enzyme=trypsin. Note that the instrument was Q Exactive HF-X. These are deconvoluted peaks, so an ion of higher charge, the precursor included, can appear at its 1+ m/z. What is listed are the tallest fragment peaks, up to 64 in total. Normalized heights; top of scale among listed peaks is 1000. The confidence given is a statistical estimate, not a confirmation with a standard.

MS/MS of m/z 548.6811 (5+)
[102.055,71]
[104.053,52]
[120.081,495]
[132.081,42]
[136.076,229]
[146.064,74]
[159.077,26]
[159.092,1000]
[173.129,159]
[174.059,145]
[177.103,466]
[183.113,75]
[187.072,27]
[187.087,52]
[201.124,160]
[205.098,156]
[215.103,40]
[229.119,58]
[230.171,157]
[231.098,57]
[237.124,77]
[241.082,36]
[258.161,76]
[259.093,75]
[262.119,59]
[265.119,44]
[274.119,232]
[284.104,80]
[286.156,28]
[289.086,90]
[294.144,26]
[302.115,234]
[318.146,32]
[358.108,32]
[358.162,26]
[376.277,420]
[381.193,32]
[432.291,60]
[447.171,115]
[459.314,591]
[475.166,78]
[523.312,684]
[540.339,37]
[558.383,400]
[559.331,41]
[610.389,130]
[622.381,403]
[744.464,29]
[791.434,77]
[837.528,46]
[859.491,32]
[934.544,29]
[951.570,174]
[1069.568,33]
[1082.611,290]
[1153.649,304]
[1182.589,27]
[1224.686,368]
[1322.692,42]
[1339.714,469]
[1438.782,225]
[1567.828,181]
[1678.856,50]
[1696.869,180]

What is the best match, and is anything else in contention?
GFGFVTYATVEEVDAAMNARPHK[TMT6plex] [firm]

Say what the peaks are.
y1 376.277, y3 610.389, y5 837.528, y6 951.570, y7 1082.611, y8 1153.649, y9 1224.686, y10 1339.714, y11 1438.782, y12 1567.828, y13 1696.869, b2 205.098, b3 262.119, y6-NH3 934.544, y10-NH3 1322.692, y13-H2O 1678.856, b2-H2O 187.087, a2 177.103, int(DA-CO) 159.077, int(VT-CO) 173.129, int(VT-H2O) 183.113, int(DA) 187.072, int(VT) 201.124, int(VD) 215.103, int(VE) 229.119, int(EE-CO) 231.098, int(TY-CO) 237.124, int(EE-H2O) 241.082, int(EE) 259.093, int(TY) 265.119, int(VEE) 358.162, imm. E 102.055, imm. M 104.053, imm. F 120.081, imm. Y 136.076, cleaved tag 230.171